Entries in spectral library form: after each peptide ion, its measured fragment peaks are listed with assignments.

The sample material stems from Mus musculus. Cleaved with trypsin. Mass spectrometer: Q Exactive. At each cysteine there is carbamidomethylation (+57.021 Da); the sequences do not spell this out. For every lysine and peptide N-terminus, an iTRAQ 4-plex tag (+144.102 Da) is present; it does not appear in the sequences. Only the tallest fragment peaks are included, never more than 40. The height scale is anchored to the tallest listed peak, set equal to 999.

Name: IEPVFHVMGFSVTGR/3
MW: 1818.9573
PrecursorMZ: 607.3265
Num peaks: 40
110.071 999 H immonium
120.081 391 F immonium
136.076 176
145.108 188 cleaved tag
158.092 64 y1-NH3
159.091 54
169.133 46
175.119 238 y1
183.149 90
201.123 55 int VT
209.140 75 int HV-CO
237.135 45 int HV
258.193 104 b1
285.134 56 int FH
291.214 190
292.177 58
316.162 65 y3-NH3
357.262 86
387.236 343 b2
420.248 81
434.245 294 b6^2+
470.346 150
484.288 155 b3
492.292 59
508.289 46
519.289 93 y5
533.322 53
555.362 104 a4
566.817 68
583.357 519 b4
666.358 82 y6
702.431 250 a5
723.379 439 y7
728.431 44
730.426 682 b5
854.419 864 y8
914.495 46
953.487 384 y9
1004.520 107
1090.544 55 y10
P(correct): 99%

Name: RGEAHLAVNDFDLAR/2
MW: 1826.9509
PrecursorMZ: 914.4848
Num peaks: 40
110.071 129 H immonium
145.109 114 cleaved tag
149.619 151
149.641 152
158.093 171 y1-NH3
175.119 855 y1
198.107 158
200.111 111
229.129 151 y2-NH3
246.156 151 y2
291.214 143
334.192 189
348.188 282
359.240 999 y3
404.731 140
440.249 313 b7^2+
459.280 112 a3
470.248 217 b3-NH3
487.276 206 b3
541.286 320 b4-NH3
604.321 209 b10^2+
621.335 715 y5
650.350 230
678.344 373 b5-NH3
695.369 190 b5
735.364 284 b12^2+
780.458 144 a6
791.430 140 b6-NH3
808.457 147 b6
862.467 144 b7-NH3
879.491 120 b7
905.972 145 p-NH3^2+
949.473 143 y8
950.566 104
1020.512 254 y9
1133.600 208 y10
1207.630 333 b10
1270.654 111 y11
1469.724 258 b12
1527.758 121 y14
P(correct): 99%

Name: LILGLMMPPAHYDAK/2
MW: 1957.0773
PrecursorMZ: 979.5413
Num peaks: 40
110.071 224 H immonium
136.076 128 Y immonium
145.109 494 cleaved tag
159.091 71
163.119 70
175.119 137
230.198 209 a1
258.193 806 b1
266.150 97 int PPA
274.152 126
291.215 424 y1
343.282 144 a2
362.252 591 y2
371.277 579 b2
375.213 130
387.236 103
400.304 71
403.208 134 int PPAH
416.155 91 int HYD
456.364 98 a3
477.278 196 y3
484.362 310 b3
538.277 89
541.383 999 b4
566.271 118 int PPAHY
584.246 95 int PAHYD
626.472 211 a5
640.343 278 y4
654.467 630 b5
681.298 379 int PPAHYD
752.334 92
770.346 81
777.402 300 y5
785.508 145 b6
818.464 161
848.441 99 y6
945.490 255 y7
951.554 168
1024.547 79
1042.544 817 y8
P(correct): 99%

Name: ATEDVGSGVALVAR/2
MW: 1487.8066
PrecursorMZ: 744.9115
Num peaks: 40
136.076 128
145.109 278 cleaved tag
158.092 78 y1-NH3
175.119 434 y1
188.150 221 a1
216.146 298 b1
229.129 86 y2-NH3
246.156 93 y2
291.215 96
317.194 118 b2
321.156 51
345.224 72 y3
372.237 62
402.210 54
418.242 83 a3
428.224 50 b3-H2O
446.236 228 b3
485.272 58
499.798 55
513.795 50
529.346 93 y5
543.253 81 b4-H2O
561.264 999 b4
660.333 139 b5
685.436 143 y7
717.357 75 b6
735.907 104 p-H2O^2+
772.467 132 y8
829.490 725 y9
843.396 77 b8-H2O
861.408 150 b8
928.558 828 y10
960.477 93 b9
1031.514 122 b10
1043.585 398 y11
1154.618 62 y12-H2O
1172.627 199 y12
1273.675 401 y13
1326.702 75
1344.712 612
P(correct): 99%